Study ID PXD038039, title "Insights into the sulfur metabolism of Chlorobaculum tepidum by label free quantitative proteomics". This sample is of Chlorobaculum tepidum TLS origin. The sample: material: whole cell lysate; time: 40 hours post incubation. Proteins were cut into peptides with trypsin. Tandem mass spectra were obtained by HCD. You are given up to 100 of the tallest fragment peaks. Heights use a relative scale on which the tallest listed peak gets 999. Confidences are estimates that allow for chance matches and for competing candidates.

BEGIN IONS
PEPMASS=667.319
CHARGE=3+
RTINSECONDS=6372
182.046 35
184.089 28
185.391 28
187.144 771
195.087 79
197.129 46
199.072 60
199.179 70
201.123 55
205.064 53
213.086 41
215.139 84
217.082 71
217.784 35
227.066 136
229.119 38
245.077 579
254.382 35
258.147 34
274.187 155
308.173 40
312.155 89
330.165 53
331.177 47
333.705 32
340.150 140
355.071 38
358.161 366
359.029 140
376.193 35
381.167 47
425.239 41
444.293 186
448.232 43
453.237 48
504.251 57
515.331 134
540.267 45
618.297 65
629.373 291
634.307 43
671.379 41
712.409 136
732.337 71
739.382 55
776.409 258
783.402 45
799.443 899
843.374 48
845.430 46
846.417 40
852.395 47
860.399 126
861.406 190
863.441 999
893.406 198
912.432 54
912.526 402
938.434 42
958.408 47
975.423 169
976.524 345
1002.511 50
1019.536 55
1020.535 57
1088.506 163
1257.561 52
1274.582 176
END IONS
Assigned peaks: 187.144 is a2, 197.129 is b2-H2O, 215.139 is b2, 308.173 is int(IGH), 358.161 is y6-NH3^2+, 376.193 is y3, 381.167 is int(GHW), 504.251 is y4, 618.297 is y5, 732.337 is y6, 843.374 is y7-NH3, 860.399 is y7, 861.406 is y15-CH4SO^2+, 893.406 is y15^2+, 912.432 is b8, 975.423 is y8, 1088.506 is y9, 1257.561 is y10-NH3, 1274.582 is y10
Ranking:
1. TIGM[Oxidation]IGHWIDQNNQNSR (confident)
Mods: oxidation on M4 | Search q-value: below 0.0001 | Source protein: Citrate lyase, subunit2 (CT1088, Q8KDG2) | Residues: 571-587 | Protein's organism: Chlorobaculum tepidum | Observed mass: 1998.935 Da | Residues the ladder does not order: T1-I2, G3-H7, N15-R17
Likely also present: EDLLSM[Oxidation]NAGIVR, charge 2, m/z 667.34; its peaks: 245.077 is b2, 274.187 is y2, 444.293 is y4, 515.331 is y5, 629.373 is y6, 776.409 is y7, 863.441 is y8, 976.524 is y9